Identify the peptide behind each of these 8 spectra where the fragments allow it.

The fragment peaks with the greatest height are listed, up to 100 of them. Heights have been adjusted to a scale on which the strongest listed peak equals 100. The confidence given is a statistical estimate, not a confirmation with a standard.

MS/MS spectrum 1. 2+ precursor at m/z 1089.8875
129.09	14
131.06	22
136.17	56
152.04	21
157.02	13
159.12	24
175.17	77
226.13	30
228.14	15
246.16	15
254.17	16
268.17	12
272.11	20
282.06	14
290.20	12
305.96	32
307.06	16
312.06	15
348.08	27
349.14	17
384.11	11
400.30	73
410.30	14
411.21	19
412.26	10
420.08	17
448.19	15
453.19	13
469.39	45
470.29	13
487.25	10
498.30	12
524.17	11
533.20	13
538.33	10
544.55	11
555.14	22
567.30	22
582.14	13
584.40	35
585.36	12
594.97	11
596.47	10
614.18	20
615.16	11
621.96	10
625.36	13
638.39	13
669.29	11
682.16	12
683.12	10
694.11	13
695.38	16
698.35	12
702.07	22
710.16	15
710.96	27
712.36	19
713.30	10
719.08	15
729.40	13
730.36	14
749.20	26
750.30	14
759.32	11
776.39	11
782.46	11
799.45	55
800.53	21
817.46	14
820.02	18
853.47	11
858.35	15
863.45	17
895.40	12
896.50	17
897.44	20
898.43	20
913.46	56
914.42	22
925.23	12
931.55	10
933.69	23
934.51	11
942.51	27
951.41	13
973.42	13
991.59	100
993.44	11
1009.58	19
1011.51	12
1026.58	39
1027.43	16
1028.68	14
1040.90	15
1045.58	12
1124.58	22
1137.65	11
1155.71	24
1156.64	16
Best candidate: none found

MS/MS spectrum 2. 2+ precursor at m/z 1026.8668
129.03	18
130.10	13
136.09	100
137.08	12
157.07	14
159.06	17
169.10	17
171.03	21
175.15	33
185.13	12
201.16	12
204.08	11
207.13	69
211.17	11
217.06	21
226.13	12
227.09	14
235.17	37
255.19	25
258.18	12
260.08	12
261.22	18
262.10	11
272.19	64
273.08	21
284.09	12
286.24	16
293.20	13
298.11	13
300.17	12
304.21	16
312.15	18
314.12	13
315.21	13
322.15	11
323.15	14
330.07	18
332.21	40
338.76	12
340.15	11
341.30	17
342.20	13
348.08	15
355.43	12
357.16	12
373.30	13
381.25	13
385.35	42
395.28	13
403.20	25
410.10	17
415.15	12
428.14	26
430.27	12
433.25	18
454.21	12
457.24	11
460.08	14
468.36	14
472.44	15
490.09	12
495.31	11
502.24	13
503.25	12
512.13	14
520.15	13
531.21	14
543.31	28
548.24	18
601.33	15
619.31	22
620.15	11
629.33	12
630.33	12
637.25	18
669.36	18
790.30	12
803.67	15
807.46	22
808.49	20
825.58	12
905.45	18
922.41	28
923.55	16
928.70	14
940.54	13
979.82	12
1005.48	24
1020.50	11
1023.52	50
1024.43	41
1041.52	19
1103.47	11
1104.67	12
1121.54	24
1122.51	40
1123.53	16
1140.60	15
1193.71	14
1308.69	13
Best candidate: SFSEDAVT[Phospho]DS[Phospho]S[Phospho]GSGTLPR [0.45]; SFSEDAVT[Phospho]DS[Phospho]SGS[Phospho]GTLPR [0.20]; SFSEDAVT[Phospho]DSS[Phospho]GS[Phospho]GTLPR [0.20]; SFSEDAVTDS[Phospho]S[Phospho]GS[Phospho]GTLPR [0.10]
Same sequence; the site is what is uncertain.
Protein's organism: Mus musculus
Peak annotations (best match):
a2 207.13
y2 272.19
y3 385.35
b2 235.17
y1 175.15
y5 543.31
y2-NH3 255.19
b6-H2O 619.31
b2-H2O 217.06
b5-H2O 548.24
y7-H2O 669.36
b6 637.25
b4-H2O 433.25
b3-H2O 304.21
y4-H2O 468.36
b3 322.15
b6-H2O isotope 620.15

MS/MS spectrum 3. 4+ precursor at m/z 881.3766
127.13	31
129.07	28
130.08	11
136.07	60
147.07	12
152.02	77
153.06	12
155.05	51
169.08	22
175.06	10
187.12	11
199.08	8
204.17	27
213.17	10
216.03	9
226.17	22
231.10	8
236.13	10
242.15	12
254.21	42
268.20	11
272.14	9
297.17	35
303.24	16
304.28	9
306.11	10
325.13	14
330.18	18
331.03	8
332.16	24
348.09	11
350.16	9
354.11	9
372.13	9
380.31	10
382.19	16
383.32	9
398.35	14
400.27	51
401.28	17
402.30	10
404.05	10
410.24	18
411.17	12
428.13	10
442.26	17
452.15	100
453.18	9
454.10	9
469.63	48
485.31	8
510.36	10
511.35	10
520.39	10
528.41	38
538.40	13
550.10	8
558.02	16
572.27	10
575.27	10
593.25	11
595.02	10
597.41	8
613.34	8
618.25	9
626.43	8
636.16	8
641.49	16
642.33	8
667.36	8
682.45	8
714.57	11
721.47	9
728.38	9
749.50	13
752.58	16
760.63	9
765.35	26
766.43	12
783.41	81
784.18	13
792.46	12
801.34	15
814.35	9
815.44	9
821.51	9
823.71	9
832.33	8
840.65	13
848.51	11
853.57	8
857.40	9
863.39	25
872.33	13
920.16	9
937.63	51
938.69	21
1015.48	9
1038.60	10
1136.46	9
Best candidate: not identified

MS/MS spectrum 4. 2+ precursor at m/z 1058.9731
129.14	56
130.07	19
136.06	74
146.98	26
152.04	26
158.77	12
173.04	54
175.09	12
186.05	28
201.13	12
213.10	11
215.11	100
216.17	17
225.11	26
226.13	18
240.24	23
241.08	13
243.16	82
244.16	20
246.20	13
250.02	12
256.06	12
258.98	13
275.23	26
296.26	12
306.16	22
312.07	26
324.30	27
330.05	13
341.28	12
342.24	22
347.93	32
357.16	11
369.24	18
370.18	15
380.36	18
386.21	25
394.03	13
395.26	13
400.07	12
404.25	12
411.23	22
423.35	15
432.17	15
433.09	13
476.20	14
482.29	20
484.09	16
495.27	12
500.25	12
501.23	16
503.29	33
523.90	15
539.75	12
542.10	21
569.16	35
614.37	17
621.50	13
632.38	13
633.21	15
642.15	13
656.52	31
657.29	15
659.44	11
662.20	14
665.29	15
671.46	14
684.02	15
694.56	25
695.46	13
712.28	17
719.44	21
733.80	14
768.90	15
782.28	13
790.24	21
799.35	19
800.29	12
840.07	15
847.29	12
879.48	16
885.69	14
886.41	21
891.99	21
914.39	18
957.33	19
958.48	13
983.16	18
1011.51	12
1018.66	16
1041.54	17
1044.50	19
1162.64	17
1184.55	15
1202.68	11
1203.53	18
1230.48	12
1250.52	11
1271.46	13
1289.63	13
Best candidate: SIQGSSTS[Phospho]SSASSTLSHGEVK [0.30]; SIQGSS[Phospho]TSSSASSTLSHGEVK [0.30]; SIQGS[Phospho]STSSSASSTLSHGEVK [0.15]; SIQGSST[Phospho]SSSASSTLSHGEVK [0.10]; another sequence or form [0.15]
Same sequence; the site is what is uncertain.
Protein's organism: Mus musculus
Peak annotations (best match):
y1-H2O 129.14
a2 173.04
y5 569.16
y6 656.52
y1 146.98
b3-NH3 312.07
b4 386.21
b6-H2O 542.10
y10 1044.50
y9 957.33
b4-NH3 369.24
a7 633.21
y4 432.17
y9 isotope 958.48
y13 1289.63
y2 246.20
b2 201.13
b13-NH3 1230.48
b14-H3PO4 1250.52
y3-H2O 357.16
y12 1202.68

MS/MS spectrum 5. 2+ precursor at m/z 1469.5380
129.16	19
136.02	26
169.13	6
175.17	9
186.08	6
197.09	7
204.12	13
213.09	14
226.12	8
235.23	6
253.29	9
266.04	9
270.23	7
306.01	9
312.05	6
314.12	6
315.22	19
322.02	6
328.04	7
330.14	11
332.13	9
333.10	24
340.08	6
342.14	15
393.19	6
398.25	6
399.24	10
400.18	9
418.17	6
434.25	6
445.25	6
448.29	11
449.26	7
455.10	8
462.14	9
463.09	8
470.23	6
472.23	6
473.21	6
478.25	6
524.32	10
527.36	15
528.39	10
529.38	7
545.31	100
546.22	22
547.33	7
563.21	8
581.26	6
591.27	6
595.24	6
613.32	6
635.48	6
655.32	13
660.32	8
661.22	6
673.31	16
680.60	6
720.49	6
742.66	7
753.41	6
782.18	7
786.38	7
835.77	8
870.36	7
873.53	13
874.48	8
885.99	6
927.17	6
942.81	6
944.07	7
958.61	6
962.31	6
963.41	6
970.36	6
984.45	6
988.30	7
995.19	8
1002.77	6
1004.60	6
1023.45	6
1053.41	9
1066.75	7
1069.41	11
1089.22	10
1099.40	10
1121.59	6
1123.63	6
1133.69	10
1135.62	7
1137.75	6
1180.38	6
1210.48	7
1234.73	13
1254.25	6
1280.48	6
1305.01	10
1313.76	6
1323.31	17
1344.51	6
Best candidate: EES[Phospho]YES[Phospho]SGEHES[Phospho]LTMESLKPDEGK [0.15]; EES[Phospho]YESS[Phospho]GEHES[Phospho]LTMESLKPDEGK [0.10]; EES[Phospho]YES[Phospho]S[Phospho]GEHESLTMESLKPDEGK [0.10]; EES[Phospho]Y[Phospho]ESS[Phospho]GEHESLTMESLKPDEGK [0.10]; another sequence or form [0.55]
Same sequence; the site is what is uncertain.
Peak annotations (best match):
y5 545.31
Y immonium 136.02
y3 333.10
y5 isotope 546.22
y1-H2O 129.16
y3-H2O 315.22
y6 673.31
y5-H2O 527.36
y6-H2O 655.32
y2 204.12
y11 1234.73
y8 873.53
y4 448.29
y10 1133.69
y8 isotope 874.48
b3-H3PO4 328.04
y7 786.38
a3 398.25
y2-H2O 186.08

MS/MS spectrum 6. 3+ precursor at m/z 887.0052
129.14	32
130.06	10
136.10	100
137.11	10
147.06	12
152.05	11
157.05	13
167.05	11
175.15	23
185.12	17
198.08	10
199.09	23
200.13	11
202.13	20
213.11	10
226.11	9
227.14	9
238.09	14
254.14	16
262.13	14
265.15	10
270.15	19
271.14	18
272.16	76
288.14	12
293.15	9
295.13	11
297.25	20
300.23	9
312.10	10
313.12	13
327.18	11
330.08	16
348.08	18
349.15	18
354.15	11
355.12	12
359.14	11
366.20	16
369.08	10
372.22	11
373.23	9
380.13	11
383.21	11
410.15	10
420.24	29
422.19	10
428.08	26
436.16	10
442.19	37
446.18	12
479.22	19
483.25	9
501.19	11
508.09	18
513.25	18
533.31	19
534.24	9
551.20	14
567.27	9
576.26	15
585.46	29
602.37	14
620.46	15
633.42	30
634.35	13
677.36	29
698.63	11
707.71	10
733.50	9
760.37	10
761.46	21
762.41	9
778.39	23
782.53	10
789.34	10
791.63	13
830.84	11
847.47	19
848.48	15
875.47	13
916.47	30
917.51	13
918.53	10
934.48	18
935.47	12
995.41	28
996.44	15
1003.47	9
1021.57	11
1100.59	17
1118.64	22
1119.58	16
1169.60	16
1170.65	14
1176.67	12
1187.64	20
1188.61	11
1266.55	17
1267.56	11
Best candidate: SNSTET[Phospho]LS[Phospho]PAKS[Phospho]PSSS[Phospho]TGSIASSR [0.40]; SNS[Phospho]TETLS[Phospho]PAKS[Phospho]PSSS[Phospho]TGSIASSR [0.15]; SNST[Phospho]ETLS[Phospho]PAKS[Phospho]PSSS[Phospho]TGSIASSR [0.15]; SNSTETLS[Phospho]PAKS[Phospho]PS[Phospho]SS[Phospho]TGSIASSR [0.05]; another sequence or form [0.25]
Same sequence; the site is what is uncertain.
Peak annotations (best match):
b3-NH3 272.16
y4 420.24
y7 677.36
y8 778.39
y1 175.15
b2 202.13
y9-H3PO4 847.47
y5 533.31
y3 349.15
y10-H3PO4 934.48
y6 620.46
y2 262.13
y10-H3PO4 isotope 935.47
y11-H3PO4 1021.57
b5-H2O 501.19
y8-H2O 760.37

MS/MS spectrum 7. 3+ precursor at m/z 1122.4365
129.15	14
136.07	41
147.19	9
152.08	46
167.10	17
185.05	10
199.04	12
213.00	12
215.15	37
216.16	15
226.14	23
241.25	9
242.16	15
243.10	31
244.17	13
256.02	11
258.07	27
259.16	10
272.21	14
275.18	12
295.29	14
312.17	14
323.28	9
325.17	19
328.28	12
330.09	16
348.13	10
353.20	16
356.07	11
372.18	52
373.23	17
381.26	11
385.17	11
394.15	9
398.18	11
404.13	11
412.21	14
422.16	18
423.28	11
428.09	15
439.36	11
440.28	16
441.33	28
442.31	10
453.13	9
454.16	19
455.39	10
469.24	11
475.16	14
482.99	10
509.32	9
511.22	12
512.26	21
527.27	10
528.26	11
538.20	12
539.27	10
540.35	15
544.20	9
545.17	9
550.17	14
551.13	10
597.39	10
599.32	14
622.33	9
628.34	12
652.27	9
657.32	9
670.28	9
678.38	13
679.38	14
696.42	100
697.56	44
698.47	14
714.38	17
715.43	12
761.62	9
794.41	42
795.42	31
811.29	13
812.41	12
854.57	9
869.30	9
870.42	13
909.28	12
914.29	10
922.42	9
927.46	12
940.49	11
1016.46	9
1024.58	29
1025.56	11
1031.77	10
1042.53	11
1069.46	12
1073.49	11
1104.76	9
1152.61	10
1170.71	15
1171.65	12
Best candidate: not identified

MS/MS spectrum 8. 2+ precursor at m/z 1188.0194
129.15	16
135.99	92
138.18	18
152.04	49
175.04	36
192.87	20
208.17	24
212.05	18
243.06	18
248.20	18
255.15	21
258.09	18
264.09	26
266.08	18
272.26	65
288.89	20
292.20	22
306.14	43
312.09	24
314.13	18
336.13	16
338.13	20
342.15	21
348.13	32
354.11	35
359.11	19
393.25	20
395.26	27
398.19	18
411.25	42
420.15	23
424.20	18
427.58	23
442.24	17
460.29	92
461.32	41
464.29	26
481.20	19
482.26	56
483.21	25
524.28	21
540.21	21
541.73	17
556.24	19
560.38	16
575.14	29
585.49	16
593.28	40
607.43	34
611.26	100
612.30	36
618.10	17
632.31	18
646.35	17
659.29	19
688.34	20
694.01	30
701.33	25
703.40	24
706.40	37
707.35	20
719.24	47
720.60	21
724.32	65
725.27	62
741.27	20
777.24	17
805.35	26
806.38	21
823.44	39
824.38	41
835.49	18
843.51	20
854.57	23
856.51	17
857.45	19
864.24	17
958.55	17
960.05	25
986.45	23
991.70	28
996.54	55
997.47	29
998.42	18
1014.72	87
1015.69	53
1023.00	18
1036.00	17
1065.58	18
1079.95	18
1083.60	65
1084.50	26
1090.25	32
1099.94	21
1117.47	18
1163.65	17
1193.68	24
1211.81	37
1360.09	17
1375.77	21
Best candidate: TDHGAEIVY[Phospho]KS[Phospho]PVVSGDTSPR [0.50]; TDHGAEIVYKS[Phospho]PVVS[Phospho]GDTSPR [0.50]
Same sequence; the site is what is uncertain.
Protein's organism: Mus musculus
Peak annotations (best match):
b6 611.26
y4 460.29
y10 1014.72
y2 272.26
b7 724.32
y11-H3PO4 1083.60
b5 482.26
y10 isotope 1015.69
y7 719.24
b4 411.25
b6-H2O 593.28
b8 823.44
b7-H2O 706.40
y12-H3PO4 1211.81
b6 isotope 612.30
y1 175.04
b3 354.11
y5 575.14
b8-H2O 805.35
b5-H2O 464.29
y11-H3PO4 isotope 1084.50
y7-H2O 701.33
b5 isotope 483.21
y3-NH3 342.15
y2-NH3 255.15
b7-H2O isotope 707.35
b4-H2O 393.25
y3 359.11
y6 632.31
y4-H2O 442.24
b3-H2O 336.13

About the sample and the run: The sample derives from Mus musculus. MS instrument: Orbitrap Fusion Lumos. Expect fragment mass errors of up to 0.5 m/z.